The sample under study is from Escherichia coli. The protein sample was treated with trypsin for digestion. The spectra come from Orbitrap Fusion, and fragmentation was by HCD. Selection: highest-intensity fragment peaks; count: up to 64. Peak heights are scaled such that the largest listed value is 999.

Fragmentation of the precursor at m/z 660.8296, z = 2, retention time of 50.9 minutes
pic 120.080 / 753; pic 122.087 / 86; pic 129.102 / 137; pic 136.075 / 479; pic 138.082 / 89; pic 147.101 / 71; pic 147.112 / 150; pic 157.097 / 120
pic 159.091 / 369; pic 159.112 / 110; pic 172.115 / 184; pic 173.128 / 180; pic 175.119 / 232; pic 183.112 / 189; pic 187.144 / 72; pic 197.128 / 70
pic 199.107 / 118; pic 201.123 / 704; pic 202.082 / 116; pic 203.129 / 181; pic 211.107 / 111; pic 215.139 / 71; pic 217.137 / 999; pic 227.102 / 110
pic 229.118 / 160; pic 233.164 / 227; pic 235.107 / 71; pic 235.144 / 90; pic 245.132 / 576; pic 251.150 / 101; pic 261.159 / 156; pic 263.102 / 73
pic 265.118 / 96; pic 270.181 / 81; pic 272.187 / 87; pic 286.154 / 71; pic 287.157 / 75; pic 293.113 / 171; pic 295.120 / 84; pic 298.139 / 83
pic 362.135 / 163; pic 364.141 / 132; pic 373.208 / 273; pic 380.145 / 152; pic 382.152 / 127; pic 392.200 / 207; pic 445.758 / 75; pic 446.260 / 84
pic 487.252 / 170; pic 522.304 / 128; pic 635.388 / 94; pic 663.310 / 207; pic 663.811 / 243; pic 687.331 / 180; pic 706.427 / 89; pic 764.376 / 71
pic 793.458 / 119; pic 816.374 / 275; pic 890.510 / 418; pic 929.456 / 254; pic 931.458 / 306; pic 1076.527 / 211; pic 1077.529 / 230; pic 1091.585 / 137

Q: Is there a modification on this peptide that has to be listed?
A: None to report.

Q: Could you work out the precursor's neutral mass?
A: The expression (m/z − 1.00728) × 2 evaluates to 1319.645 Da.

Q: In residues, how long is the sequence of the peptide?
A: 11 residues in total.

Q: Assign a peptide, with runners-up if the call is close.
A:
* MLFLEAENPEK (99%)

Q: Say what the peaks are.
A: imm. F at 120.080 | y1-H2O at 129.102 | y1 at 147.112 | a2 at 217.137 | b2 at 245.132 | y3 at 373.208 | b3 at 392.200 | y4 at 487.252 | y6 at 687.331 | y7 at 816.374 | y8 at 929.456 | y9 at 1076.527 | y9 iso1 at 1077.529

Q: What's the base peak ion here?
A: m/z 217.137 corresponds to a2, i.e. the first 2 residues (ML), charge 1+, minus CO.